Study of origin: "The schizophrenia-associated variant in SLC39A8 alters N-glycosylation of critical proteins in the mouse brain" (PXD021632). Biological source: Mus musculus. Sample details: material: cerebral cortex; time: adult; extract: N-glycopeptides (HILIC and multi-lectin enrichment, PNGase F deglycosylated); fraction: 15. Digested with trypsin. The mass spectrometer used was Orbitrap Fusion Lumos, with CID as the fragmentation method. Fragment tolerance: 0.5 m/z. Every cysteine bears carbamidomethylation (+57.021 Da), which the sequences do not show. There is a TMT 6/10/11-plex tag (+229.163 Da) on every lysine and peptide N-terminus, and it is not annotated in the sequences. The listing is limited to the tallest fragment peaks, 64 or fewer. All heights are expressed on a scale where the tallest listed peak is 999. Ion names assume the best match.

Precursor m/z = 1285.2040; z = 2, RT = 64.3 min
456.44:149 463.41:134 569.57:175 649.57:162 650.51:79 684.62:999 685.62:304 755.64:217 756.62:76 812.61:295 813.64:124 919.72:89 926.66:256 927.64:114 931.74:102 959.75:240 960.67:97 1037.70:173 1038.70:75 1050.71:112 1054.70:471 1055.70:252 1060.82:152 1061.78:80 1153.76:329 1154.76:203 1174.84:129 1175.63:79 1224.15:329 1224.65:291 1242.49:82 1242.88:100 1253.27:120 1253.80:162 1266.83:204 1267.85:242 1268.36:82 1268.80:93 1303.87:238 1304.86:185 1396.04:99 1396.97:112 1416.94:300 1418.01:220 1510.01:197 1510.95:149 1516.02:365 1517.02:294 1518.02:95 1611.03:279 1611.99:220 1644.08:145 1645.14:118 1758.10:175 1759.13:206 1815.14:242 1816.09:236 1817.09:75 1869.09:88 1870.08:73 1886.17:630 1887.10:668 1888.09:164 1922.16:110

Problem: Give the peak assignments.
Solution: 456.44 -> b2+, 463.41 -> y2+, 569.57 -> b3+, 649.57 -> y3+, 650.51 -> y3+ 13C, 684.62 -> b4+, 685.62 -> b4+ 13C, 755.64 -> b5+, 756.62 -> b5+ 13C, 812.61 -> y4+ or b6+, 926.66 -> y5+, 927.64 -> y5+ 13C, 931.74 -> a7+, 959.75 -> b7+, 960.67 -> b7+ 13C, 1037.70 -> y6-NH3+, 1038.70 -> y6-NH3+ 13C, 1054.70 -> y6+, 1055.70 -> y6+ 13C, 1060.82 -> b8+, 1061.78 -> b8+ 13C, 1153.76 -> y7+, 1154.76 -> y7+ 13C, 1174.84 -> b9+, 1266.83 -> y8+, 1303.87 -> b10+, 1304.86 -> b10+ 13C, 1396.04 -> y9+, 1416.94 -> b11+, 1418.01 -> b11+ 13C, 1510.01 -> y10+, 1510.95 -> y10+ 13C, 1516.02 -> b12+, 1517.02 -> b12+ 13C, 1611.03 -> y11+, 1611.99 -> y11+ 13C, 1644.08 -> b13+, 1645.14 -> b13+ 13C, 1758.10 -> y12+ or b14+, 1815.14 -> y13+, 1816.09 -> y13+ 13C, 1869.09 -> y14-NH3+, 1870.08 -> y14-NH3+ 13C, 1886.17 -> y14+, 1887.10 -> y14+ 13C

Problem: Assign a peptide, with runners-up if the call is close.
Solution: ILLDAGFTNELVQNYWSK (near certain)